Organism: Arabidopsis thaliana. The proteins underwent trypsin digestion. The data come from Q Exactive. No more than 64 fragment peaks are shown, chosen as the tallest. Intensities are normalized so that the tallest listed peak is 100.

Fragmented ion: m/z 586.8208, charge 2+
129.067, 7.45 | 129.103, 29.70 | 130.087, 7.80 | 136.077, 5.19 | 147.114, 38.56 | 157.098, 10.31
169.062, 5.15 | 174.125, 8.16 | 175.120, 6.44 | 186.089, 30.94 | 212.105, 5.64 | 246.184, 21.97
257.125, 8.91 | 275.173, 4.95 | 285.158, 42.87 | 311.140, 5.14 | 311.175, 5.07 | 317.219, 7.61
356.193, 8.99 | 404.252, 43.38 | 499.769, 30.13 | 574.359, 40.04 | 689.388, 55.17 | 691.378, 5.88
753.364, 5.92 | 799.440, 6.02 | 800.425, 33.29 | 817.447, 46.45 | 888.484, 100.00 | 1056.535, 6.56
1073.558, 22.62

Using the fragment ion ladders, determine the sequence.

In neutral form, the 2+ precursor at m/z 586.8208 has a mass of 1171.627 Da.

We read the y series from the C-terminus, starting from water plus a proton (19.018):
y1 147.114: +128.096 = K
y2 246.184: +99.070 = V
y3 317.219: +71.035 = A
y4 404.252: +87.033 = S
y6 574.359: +170.107 = a gap, perhaps A + V, or G + L/I
y7 689.388: +115.029 = D
y8 817.447: +128.059 = Q
y9 888.484: +71.037 = A
y11 1073.558: +185.074 = a gap, perhaps A + N, or G + Q
Intact peptide (MH+) less the final y ion: 99.08 = V

From a start of one proton (1.007), the b ions read from the N-terminal end:
b 157.098: +156.091 = a gap, perhaps R, or G + V
b 285.158: +128.060 = Q
b 356.193: +71.035 = A

Between the cleavages of b 157.098 and y 1073.558, by the precursor mass: 57.01 = G

Result: VGQAQD[gap 170.107]SAVK, incomplete where a mass is shown.

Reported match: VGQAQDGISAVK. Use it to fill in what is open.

GI weighs 170.106, for the gap of 170.107.
Whole peptide: calculated 1171.620 Da, measured 1171.627.

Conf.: 99%
Marked peaks: 888.484 -> y(9); 689.388 -> y(7); 817.447 -> y(8); 404.252 -> y(4); 285.158 -> b(3); 574.359 -> y(6); 147.114 -> y(1); 800.425 -> y(8)-NH3; 186.089 -> internal GQ; 499.769 -> y(10)-H2O²⁺; 129.103 -> a(2); 1073.558 -> y(11); 246.184 -> y(2); 157.098 -> b(2); 356.193 -> b(4); 257.125 -> internal GQA; 130.087 -> y(1)-NH3; 317.219 -> y(3); 1056.535 -> y(11)-NH3; 799.440 -> y(8)-H2O